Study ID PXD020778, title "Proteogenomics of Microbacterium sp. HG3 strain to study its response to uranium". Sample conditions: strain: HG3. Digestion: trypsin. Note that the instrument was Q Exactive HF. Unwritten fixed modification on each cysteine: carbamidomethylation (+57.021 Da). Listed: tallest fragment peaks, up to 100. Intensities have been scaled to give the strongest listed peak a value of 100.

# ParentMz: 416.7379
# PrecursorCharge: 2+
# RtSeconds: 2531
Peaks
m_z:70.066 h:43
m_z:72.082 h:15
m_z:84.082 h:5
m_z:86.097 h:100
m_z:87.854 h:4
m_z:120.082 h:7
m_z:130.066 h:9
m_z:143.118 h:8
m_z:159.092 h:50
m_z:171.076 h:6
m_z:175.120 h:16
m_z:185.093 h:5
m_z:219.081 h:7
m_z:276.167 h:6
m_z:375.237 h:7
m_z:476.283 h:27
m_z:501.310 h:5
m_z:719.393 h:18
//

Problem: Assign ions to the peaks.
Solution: 175.120 -> y1, 276.167 -> y2, 375.237 -> y3, 476.283 -> y4, 719.393 -> y6, 143.118 -> a2, 72.082 -> imm(V), 86.097 -> imm(L/I), 159.092 -> imm(W)

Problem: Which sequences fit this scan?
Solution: LGWTVTR
Certainty: very high, 99%

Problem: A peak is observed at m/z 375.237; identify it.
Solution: Assignment for m/z 375.237: y3, i.e. the last 3 residues (VTR), charge 1+.

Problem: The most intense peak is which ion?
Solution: The ion at m/z 86.097 is imm(L/I), corresponding to the immonium ion of leucine or isoleucine.

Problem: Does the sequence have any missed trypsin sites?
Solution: Count: 0.

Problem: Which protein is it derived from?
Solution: FHA domain-containing protein (F6W70_12145, A0AAD3X150, Microbacterium maritypicum), residues 172 to 178; it is shared, with other genes numbering 1.